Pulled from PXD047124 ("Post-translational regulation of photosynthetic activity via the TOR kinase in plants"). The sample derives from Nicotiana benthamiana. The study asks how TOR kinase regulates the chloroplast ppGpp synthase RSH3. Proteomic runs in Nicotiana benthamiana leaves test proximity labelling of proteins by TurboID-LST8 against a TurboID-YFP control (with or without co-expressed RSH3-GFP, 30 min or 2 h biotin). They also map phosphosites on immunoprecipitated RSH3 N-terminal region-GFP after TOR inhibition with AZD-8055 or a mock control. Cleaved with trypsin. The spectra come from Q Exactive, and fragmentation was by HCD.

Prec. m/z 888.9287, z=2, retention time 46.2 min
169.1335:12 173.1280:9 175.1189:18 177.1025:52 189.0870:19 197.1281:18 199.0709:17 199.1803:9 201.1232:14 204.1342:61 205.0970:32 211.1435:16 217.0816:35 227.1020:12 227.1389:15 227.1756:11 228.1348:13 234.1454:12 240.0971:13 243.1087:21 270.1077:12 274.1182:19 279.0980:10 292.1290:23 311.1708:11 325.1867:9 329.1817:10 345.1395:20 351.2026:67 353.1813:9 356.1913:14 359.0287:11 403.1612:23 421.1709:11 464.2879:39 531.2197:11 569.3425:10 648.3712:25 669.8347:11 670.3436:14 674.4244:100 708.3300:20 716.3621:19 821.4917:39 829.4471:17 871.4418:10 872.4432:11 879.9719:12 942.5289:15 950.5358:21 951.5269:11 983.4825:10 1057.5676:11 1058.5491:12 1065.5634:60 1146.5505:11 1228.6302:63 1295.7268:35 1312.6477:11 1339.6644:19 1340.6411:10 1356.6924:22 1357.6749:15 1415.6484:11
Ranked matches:
  GFSEQYDEFPLLFGK | almost certain, 99%
Modifications: none
Formula: C85H117N17O25
Monoisotopic mass: 1775.8407 Da
Precursor mass error: +1.2 ppm
Bonds covered: 11 of 14
Neutral mass: 1775.843 Da
Stretches of unproven order: G1-F2, P10-L11, G14-K15
Fragment matches:
169.1335 12 ?
173.1280 9 ?
175.1189 18 ?
177.1025 52 a2
189.0870 19 int. SE-CO
197.1281 18 ?
199.0709 17 int. SE-H2O
199.1803 9 int. LL-CO
201.1232 14 ?
204.1342 61 y2
205.0970 32 b2
211.1435 16 int. PL
217.0816 35 int. SE
227.1020 12 ?
227.1389 15 ?
227.1756 11 int. LL
228.1348 13 ?
234.1454 12 ?
240.0971 13 ?
243.1087 21 ?
270.1077 12 ?
274.1182 19 b3-H2O
279.0980 10 int. YD
292.1290 23 b3
311.1708 11 ?
325.1867 9 ?
329.1817 10 ?
345.1395 20 int. SEQ
351.2026 67 y3
353.1813 9 ?
356.1913 14 ?
359.0287 11 ?
403.1612 23 b4-H2O
421.1709 11 b4
464.2879 39 y4
531.2197 11 b5-H2O
569.3425 10 ?
648.3712 25 ?
669.8347 11 y11-H2O++
670.3436 14 ?
674.4244 100 y6
708.3300 20 ?
716.3621 19 ?
821.4917 39 y7
829.4471 17 ?
871.4418 10 ?
872.4432 11 ?
879.9719 12 ?
942.5289 15 ?
950.5358 21 y8
951.5269 11 ?
983.4825 10 ?
1057.5676 11 ?
1058.5491 12 ?
1065.5634 60 y9
1146.5505 11 ?
1228.6302 63 y10
1295.7268 35 ?
1312.6477 11 ?
1339.6644 19 y11-NH3
1340.6411 10 ?
1356.6924 22 y11
1357.6749 15 ?
1415.6484 11 ?